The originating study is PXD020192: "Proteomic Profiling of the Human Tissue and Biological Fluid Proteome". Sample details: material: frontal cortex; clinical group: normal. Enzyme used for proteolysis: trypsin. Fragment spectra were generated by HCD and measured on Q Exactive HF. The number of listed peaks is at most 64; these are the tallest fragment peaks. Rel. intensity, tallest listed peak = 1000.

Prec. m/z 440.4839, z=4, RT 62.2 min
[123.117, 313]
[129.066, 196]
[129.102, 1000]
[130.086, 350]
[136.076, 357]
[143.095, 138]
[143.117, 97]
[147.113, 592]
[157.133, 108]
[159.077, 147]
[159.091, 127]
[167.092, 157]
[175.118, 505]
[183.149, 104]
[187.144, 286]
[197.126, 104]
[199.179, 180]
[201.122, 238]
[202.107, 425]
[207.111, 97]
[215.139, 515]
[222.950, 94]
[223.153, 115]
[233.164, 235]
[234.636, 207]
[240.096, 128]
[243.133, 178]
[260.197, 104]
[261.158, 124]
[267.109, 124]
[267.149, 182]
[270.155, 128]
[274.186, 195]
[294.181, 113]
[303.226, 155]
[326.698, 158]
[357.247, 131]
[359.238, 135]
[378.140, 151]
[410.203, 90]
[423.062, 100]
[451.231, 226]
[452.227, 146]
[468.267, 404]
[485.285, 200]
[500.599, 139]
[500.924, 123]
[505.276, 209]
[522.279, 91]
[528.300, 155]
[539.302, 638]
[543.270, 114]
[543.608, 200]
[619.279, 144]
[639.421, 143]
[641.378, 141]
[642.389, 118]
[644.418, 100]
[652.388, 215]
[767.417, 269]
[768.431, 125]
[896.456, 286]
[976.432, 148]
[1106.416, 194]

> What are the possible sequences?
LEQEHLLEDIAH(cam)VR (prob. 90%)

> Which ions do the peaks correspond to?
175.118 → y1
274.186 → y2
468.267 → y3
234.636 → y3(2+)
539.302 → y4
270.155 → y4(2+)
652.388 → y5
326.698 → y5(2+)
767.417 → y6
896.456 → y7
505.276 → y8(2+)
243.133 → b2
522.279 → y4-NH3
619.279 → b5-H2O
215.139 → a2

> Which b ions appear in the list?
b2.